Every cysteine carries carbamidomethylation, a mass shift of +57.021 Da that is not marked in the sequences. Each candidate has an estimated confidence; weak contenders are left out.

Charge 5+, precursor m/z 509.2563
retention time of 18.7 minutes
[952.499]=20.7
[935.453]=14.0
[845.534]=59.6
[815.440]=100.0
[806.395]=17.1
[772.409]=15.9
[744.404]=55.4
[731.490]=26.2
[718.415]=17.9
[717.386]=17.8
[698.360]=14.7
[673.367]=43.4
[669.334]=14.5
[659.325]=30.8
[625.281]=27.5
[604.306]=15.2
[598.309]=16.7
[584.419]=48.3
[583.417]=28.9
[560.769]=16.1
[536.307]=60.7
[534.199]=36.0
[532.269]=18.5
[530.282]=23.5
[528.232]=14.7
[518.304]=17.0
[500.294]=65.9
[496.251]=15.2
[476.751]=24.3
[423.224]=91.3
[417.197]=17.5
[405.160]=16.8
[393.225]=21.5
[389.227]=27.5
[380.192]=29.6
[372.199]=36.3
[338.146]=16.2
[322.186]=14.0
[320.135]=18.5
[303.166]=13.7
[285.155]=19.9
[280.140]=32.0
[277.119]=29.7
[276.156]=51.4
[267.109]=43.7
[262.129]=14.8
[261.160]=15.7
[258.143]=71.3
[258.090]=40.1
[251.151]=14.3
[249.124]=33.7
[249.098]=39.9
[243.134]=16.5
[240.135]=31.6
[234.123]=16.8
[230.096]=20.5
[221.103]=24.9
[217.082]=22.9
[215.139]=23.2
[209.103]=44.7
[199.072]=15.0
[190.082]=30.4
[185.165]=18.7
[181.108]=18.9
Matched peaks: [(258.14, "y2-H2O"), (276.16, "y2"), (280.14, "int HAA"), (320.14, "int EHA-H2O"), (322.19, "int AHL"), (338.15, "int EHA"), (372.20, "b3"), (380.19, "int LEH"), (393.23, "int AAHL"), (405.16, "int PCF"), (417.20, "int HAAH"), (423.22, "y3"), (476.75, "y8²⁺"), (500.29, "b4"), (518.30, "y4-H2O"), (532.27, "y9-H2O²⁺"), (534.20, "int PCFE"), (536.31, "y4"), (560.77, "b9²⁺"), (625.28, "b10²⁺"), (673.37, "y5"), (744.40, "y6"), (815.44, "y7"), (935.45, "b16²⁺"), (952.50, "y8")]
Putative peptide: RTNKPCFESEVLEHAAHLFEK
Probability correct: 99%
Alternatives: none close
Modifications: only the fixed ones
Elemental formula: C112H172N32O34S
Bonds covered: 11 of 20
Order taken from the database: R1-N3, P5-S9, V11-E13, E20-K21

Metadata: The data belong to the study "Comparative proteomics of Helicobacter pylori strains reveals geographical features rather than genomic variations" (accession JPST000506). Sample conditions: organism: Helicobacter pylori. The proteins had been digested by trypsin.